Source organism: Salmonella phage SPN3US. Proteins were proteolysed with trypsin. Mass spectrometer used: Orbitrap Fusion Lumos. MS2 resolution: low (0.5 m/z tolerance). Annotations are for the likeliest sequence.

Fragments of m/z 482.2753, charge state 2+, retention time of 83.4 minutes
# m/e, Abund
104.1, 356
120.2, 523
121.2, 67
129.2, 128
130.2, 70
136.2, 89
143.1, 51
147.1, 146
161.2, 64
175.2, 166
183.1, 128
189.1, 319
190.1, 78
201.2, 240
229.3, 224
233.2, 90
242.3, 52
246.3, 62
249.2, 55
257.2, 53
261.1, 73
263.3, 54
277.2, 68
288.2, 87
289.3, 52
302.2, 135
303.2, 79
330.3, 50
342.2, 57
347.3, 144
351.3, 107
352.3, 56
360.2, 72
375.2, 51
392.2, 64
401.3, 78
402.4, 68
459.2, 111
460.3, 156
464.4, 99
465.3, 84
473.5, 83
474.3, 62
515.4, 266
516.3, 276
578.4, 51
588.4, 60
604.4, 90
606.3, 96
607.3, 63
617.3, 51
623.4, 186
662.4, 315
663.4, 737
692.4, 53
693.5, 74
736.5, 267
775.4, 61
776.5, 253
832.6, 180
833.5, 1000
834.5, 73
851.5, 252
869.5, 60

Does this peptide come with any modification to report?
No, none.

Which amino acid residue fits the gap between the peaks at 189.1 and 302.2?
For a gap of 113.1, the match is leucine or isoleucine (L/I), with residue mass 113.1.

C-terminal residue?
R (arginine).

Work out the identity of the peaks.
175.2 y1; 288.2 y2; 401.3 y3; 515.4 y4; 662.4 y5; 832.6 y7; 189.1 b2; 302.2 b3; 161.2 a2; 473.5 precursor-H2O^2; 120.2 immonium F

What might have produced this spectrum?
MGLFNLLR
ID confidence: almost certain, 99%

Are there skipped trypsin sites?
Missed cleavages: none.

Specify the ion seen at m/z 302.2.
m/z: 302.2 | Ion: b3 | Description: the first 3 residues (MGL), charge 1+